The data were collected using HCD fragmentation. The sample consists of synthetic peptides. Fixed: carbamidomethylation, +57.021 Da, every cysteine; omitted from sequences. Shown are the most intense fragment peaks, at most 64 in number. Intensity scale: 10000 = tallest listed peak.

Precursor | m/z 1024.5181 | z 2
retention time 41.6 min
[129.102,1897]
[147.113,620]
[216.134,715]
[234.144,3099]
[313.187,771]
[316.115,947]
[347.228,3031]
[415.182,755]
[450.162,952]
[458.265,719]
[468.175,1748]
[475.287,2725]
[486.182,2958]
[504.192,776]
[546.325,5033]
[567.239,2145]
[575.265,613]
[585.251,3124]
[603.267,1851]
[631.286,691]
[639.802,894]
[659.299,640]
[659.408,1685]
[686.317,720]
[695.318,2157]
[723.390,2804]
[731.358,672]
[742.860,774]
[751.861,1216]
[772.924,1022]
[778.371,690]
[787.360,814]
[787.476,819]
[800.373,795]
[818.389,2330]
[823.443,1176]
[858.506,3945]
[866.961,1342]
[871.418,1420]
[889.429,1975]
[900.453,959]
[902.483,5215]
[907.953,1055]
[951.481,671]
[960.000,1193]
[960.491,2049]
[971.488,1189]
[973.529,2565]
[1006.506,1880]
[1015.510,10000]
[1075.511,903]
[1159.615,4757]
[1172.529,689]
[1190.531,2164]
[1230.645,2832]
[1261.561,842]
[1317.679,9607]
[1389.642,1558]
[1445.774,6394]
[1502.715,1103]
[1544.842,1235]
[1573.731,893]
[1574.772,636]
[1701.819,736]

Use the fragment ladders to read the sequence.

Precursor neutral mass is 2047.022 Da (m/z 1024.5181, charge state 2+).

Reading from the C-terminal end, the y series starts at water plus a proton (19.018):
y1 147.113: +128.095 = K
y2 234.144: +87.031 = S
y3 347.228: +113.084 = L/I
y4 475.287: +128.059 = Q
y5 546.325: +71.038 = A
y6 659.408: +113.083 = L/I
y7 787.476: +128.068 = Q
y8 858.506: +71.030 = A
y9 973.529: +115.023 = D
y10 1159.615: +186.086 = W
y11 1230.645: +71.030 = A
y12 1317.679: +87.034 = S
y13 1445.774: +128.095 = K
y14 1544.842: +99.068 = V
Taking the last y ion from MH+ leaves 503.19 = an unresolved gap

b ions, from the N-terminus, starting at a proton (1.007):
b ion 316.115: +315.108 = possibly E + W (order not shown)
b ion 504.192: +188.077 = possibly G + M, or S + T (order not shown)
b ion 603.267: +99.075 = V
b ion 731.358: +128.091 = K
b ion 818.389: +87.031 = S
b ion 889.429: +71.040 = A
b ion 1075.511: +186.082 = W
b ion 1190.531: +115.020 = D
b ion 1261.561: +71.030 = A
b ion 1502.715: +241.154 = possibly L/I + Q (order not shown)
b ion 1701.819: +199.104 = possibly A + Q (order not shown)
From the final b ion to the full peptide (MH+, water subtracted): 328.20 = an unresolved gap

Sequence with mass gaps: <315.108><188.077>VKSAWDAQLAQLSK. Read L as L or I.

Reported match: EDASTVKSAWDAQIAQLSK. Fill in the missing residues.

315.108 Da is EDA, whose residues add up to 315.107.
188.077 Da is ST, whose residues add up to 188.080.
Calculated mass 2047.022 Da; observed 2047.022 Da.

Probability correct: 99%
Labelled peaks: y1 at 147.11 | y2 at 234.14 | y3 at 347.23 | y4 at 475.29 | y5 at 546.33 | y6 at 659.41 | y7 at 787.48 | y8 at 858.51 | y9 at 973.53 | y10 at 1159.62 | y11 at 1230.65 | y12 at 1317.68 | y13 at 1445.77 | y13 2+ at 723.39 | y14 at 1544.84 | y14 2+ at 772.92 | y15 2+ at 823.44 | y16 2+ at 866.96 | y17 2+ at 902.48 | y18 2+ at 960.00 | b3 at 316.12 | b5 at 504.19 | b6 at 603.27 | b7 at 731.36 | b8 at 818.39 | b9 at 889.43 | b10 at 1075.51 | b11 at 1190.53 | b12 at 1261.56 | b12 2+ at 631.29 | b13 at 1389.64 | b13 2+ at 695.32 | b14 at 1502.72 | b14 2+ at 751.86 | b15 at 1573.73 | b16 at 1701.82 | b17 2+ at 907.95 | y1-H2O at 129.10 | y2-H2O at 216.13 | y4-NH3 at 458.27 | b5-H2O at 486.18 | b6-H2O at 585.25 | b8-H2O at 800.37 | b9-H2O at 871.42 | b11-H2O at 1172.53 | b13-H2O 2+ at 686.32 | b14-H2O 2+ at 742.86 | b15-H2O 2+ at 778.37 | a6 at 575.27 | precursor-H2O 2+ at 1015.51 | internal AQI at 313.19